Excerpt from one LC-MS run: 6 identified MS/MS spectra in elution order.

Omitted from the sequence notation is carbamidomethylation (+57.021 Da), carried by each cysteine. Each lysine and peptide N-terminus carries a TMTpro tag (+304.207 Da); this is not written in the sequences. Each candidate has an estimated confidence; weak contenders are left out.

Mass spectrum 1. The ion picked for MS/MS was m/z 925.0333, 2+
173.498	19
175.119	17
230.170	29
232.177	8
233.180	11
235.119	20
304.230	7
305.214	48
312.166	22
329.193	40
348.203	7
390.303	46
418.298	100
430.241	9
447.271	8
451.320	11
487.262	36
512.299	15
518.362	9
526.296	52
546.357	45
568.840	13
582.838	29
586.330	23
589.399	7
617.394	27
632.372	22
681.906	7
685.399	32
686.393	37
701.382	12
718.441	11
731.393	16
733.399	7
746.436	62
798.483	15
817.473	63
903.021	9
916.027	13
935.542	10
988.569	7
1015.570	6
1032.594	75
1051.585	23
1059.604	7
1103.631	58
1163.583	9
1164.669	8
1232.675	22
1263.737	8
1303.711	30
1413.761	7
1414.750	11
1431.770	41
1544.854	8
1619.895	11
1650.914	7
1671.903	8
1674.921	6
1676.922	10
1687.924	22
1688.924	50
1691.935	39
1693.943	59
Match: LQAEAPHIVVGTPGR
Probability correct: 0.99
Also possible: none found
Protein's organism: Rattus norvegicus | Observed mass: 1848.052 Da
What each peak is: y1 175.119 | int. PH 235.119 | cleaved tag 305.214 | y3-NH3 312.166 | y3 329.193 | int. PHI 348.203 | a1 390.303 | b1 418.298 | y4 430.241 | int. PHIV 447.271 | y5 487.262 | a2 518.362 | b7²⁺ 526.296 | b2 546.357 | b8²⁺ 582.838 | y6 586.330 | a3 589.399 | b3 617.394 | b9²⁺ 632.372 | b10²⁺ 681.906 | y7 685.399 | a4 718.441 | b4 746.436 | y8 798.483 | b5 817.473 | precursor-H2O²⁺ 916.027 | y9 935.542 | y10-NH3 1015.570 | y10 1032.594 | b7 1051.585 | y11 1103.631 | b8 1164.669 | y12 1232.675 | b9 1263.737 | y13 1303.711 | y14-H2O 1413.761 | y14-NH3 1414.750 | y14 1431.770

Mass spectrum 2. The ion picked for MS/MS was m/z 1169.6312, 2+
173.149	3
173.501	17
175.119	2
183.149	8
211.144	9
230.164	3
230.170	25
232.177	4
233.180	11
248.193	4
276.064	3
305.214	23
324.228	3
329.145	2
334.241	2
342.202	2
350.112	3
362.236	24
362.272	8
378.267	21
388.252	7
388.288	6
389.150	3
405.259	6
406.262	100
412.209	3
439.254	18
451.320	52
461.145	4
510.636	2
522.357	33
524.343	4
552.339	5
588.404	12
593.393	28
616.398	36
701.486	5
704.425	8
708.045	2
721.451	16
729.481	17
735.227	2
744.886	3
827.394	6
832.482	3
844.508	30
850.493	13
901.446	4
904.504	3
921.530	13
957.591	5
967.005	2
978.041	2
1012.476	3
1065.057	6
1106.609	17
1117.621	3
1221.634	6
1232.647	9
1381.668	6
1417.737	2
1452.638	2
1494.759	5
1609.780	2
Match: TPLIDLCDGQAEQAAK
Probability correct: 0.99
Also possible: none found
Observed mass: 2337.248 Da
What each peak is: int. PL-CO 183.149 | int. PL 211.144 | int. CD 276.064 | cleaved tag 305.214 | int. PLI 324.228 | int. QAE 329.145 | int. LID 342.202 | a1 378.267 | int. DLC 389.150 | b1 406.262 | int. PLID 439.254 | y1 451.320 | int. CDGQ 461.145 | y2 522.357 | int. PLIDL 552.339 | a3 588.404 | y3 593.393 | b3 616.398 | a4 701.486 | y4-NH3 704.425 | y4 721.451 | b4 729.481 | y5-H2O 832.482 | b5 844.508 | y5 850.493 | y6-NH3 904.504 | y6 921.530 | b6 957.591 | y15²⁺ 967.005 | y8 1106.609 | b7 1117.621 | y9 1221.634 | b8 1232.647 | y10 1381.668 | b10 1417.737 | y11 1494.759 | y12 1609.780

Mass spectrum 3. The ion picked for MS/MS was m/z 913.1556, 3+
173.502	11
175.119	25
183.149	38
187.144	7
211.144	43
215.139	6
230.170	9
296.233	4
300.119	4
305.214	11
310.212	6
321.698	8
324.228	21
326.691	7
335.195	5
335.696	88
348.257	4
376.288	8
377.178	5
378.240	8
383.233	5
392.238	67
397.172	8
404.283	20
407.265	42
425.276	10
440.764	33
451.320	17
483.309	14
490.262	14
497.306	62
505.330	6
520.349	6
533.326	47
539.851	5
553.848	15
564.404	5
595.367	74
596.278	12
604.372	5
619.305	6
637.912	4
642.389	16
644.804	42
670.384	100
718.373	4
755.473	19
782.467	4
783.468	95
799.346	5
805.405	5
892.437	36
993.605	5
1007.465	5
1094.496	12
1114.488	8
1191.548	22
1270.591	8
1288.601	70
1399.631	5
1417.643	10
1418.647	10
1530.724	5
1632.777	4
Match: VEHLPLLTIEPPSDSSVELSDR
Probability correct: 0.99
Also possible: none found
Protein's organism: Rattus norvegicus | Observed mass: 2736.445 Da
What each peak is: y1 175.119 | int. LP-CO 183.149 | int. LT-CO 187.144 | int. LP 211.144 | int. LT 215.139 | int. PSD 300.119 | cleaved tag 305.214 | int. LPL 324.228 | b3-H2O²⁺ 326.691 | b3²⁺ 335.696 | a1 376.288 | y3 377.178 | b4-H2O²⁺ 383.233 | b4²⁺ 392.238 | int. PPSD 397.172 | b1 404.283 | int. PLLT 425.276 | b5²⁺ 440.764 | y4 490.262 | b6²⁺ 497.306 | a2 505.330 | b2 533.326 | b7²⁺ 553.848 | b8-H2O²⁺ 595.367 | y11²⁺ 596.278 | b8²⁺ 604.372 | y5 619.305 | a3 642.389 | y12²⁺ 644.804 | b3 670.384 | y6 718.373 | a4 755.473 | b4 783.468 | y7 805.405 | y8 892.437 | b6 993.605 | y9 1007.465 | y10 1094.496 | y11 1191.548 | y12-H2O 1270.591 | y12 1288.601 | y13-H2O 1399.631 | y13 1417.643 | y13 isotope 1418.647 | y14 1530.724

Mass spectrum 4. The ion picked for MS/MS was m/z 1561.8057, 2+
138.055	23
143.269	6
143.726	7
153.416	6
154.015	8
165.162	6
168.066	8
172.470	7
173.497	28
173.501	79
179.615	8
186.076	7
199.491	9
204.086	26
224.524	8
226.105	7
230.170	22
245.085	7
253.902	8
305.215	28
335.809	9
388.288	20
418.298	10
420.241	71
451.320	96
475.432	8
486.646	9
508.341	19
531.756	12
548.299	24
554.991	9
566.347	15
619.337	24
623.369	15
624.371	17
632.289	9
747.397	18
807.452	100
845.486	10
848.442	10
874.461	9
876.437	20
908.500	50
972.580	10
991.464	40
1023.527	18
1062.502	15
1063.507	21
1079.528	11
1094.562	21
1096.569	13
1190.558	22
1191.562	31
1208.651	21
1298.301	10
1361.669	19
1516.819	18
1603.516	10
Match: DQAQEDAQVAAEILEIADTPSGDK
Probability correct: 0.99
Also possible: none found
Observed mass: 3121.597 Da
What each peak is: cleaved tag 305.215 | b1 420.241 | y1 451.320 | b2 548.299 | y2 566.347 | b3 619.337 | y3 623.369 | b4 747.397 | y5 807.452 | a5 848.442 | b5 876.437 | y6 908.500 | b6 991.464 | y7 1023.527 | b7 1062.502 | y8 1094.562 | b8 1190.558 | b8 isotope 1191.562

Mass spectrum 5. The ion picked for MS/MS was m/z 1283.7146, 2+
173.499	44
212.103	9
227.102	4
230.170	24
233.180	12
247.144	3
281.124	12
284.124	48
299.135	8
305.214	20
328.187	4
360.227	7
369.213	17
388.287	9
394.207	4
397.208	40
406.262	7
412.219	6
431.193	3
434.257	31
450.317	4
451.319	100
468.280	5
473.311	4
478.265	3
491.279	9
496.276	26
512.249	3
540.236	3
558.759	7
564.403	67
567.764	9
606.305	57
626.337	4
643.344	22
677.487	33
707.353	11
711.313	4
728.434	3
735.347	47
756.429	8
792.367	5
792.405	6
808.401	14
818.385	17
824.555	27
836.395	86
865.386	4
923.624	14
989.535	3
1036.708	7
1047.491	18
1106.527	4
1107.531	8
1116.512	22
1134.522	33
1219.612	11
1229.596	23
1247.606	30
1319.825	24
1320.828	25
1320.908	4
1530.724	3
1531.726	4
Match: EGDETPNSIPADIVFIIK
Probability correct: 0.99
Also possible: none found
Protein's organism: Rattus norvegicus | Observed mass: 2565.415 Da
What each peak is: int. PN 212.103 | int. VF 247.144 | int. PNS-H2O 281.124 | int. PAD 284.124 | int. PNS 299.135 | cleaved tag 305.214 | int. DIV 328.187 | int. IVF 360.227 | int. SIPA 369.213 | int. IPAD 397.208 | a1 406.262 | int. PNSI 412.219 | b1 434.257 | y1 451.319 | int. IVFI 473.311 | b2 491.279 | int. PADIV 496.276 | y2 564.403 | b3 606.305 | int. PADIVF 643.344 | y3 677.487 | a4 707.353 | b4 735.347 | a5 808.401 | b5-H2O 818.385 | y4 824.555 | b5 836.395 | y5 923.624 | y6 1036.708 | b7 1047.491 | a8 1106.527 | b8-H2O 1116.512 | b8 1134.522 | a9 1219.612 | b9-H2O 1229.596 | b9 1247.606 | y9 1319.825 | y9 isotope 1320.828 | b12 1530.724 | b12 isotope 1531.726

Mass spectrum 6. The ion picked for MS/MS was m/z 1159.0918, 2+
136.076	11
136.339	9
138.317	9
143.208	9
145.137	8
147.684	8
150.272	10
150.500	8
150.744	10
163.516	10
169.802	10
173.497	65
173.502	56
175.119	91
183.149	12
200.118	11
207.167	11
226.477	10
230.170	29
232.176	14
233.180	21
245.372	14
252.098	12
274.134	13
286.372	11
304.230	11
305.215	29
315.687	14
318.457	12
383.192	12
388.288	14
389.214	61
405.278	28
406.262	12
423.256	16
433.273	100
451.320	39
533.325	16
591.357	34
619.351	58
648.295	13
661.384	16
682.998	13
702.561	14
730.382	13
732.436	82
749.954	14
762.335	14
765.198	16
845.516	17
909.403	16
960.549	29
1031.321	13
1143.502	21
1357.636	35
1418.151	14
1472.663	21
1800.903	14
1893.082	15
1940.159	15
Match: QWLIDTLYAFNSGDVDR
Probability correct: 0.99
Also possible: none found
Protein's organism: Rattus norvegicus | Observed mass: 2316.169 Da
What each peak is: imm(Y) 136.076 | y1 175.119 | cleaved tag 305.215 | y3 389.214 | a1 405.278 | b1 433.273 | a2 591.357 | b2 619.351 | y6 648.295 | b3 732.436 | y7 762.335 | b4 845.516 | y8 909.403 | b5 960.549 | y10 1143.502 | y12 1357.636 | y13 1472.663

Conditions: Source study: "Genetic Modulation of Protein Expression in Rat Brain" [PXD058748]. Organism(s): Rattus norvegicus. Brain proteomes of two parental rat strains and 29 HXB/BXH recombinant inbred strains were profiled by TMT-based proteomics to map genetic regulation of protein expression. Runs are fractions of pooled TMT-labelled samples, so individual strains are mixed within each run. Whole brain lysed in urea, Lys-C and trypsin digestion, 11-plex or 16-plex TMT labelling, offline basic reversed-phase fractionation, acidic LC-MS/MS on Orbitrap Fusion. Recorded for this sample: material: whole brain. Enzyme used for proteolysis: trypsin. Acquisition details: instrument Orbitrap Fusion, fragmentation HCD.